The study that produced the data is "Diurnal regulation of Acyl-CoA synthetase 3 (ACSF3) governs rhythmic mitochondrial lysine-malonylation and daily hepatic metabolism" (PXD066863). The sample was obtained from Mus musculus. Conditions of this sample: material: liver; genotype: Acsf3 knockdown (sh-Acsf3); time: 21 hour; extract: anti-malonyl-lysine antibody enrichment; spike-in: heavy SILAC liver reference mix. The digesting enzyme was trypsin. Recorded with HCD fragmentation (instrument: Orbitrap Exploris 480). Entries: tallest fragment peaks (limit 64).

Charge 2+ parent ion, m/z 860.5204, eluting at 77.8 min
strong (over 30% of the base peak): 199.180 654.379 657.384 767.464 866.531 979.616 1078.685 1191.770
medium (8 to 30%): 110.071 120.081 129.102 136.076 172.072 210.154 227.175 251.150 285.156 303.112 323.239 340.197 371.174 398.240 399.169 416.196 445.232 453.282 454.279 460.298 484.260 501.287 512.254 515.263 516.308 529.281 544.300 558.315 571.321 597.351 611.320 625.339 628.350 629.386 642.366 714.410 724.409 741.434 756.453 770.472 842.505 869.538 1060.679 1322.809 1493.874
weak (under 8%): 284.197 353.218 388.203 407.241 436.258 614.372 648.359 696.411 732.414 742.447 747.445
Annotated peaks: 210.154 is y2 | 323.239 is y3 | 460.298 is y4 | 597.351 is y5 | 654.379 is y6 | 767.464 is y7 | 866.531 is y8 | 979.616 is y9 | 1078.685 is y10 | 1191.770 is y11 | 1322.809 is y12 | 1493.874 is y14 | 747.445 is y14(2+) | 227.175 is b2 | 284.197 is b3 | 398.240 is b4 | 529.281 is b5 | 642.366 is b6 | 741.434 is b7 | 512.254 is b5-17 | 625.339 is b6-17 | 724.409 is b7-17 | 199.180 is a2 | 501.287 is a5 | 614.372 is a6 | 172.072 is int(GN) | 251.150 is int(HL) | 285.156 is int(LGN) | 303.112 is int(GNM) | 407.241 is int(VLGH) | 416.196 is int(LGNM) | 445.232 is int(LGHH) | 110.071 is imm H
Hits:
* LLGNMIVIVLGHHLGK[Label:13C(6)] (confidence 0.99)
PTMs: a heavy SILAC label on K16 | Formula: C73[13C]6H136N22O18S | Calculated monoisotopic mass: 1719.0325 Da | Precursor mass error: -3.6 ppm | Stretches of unproven order: G15-K16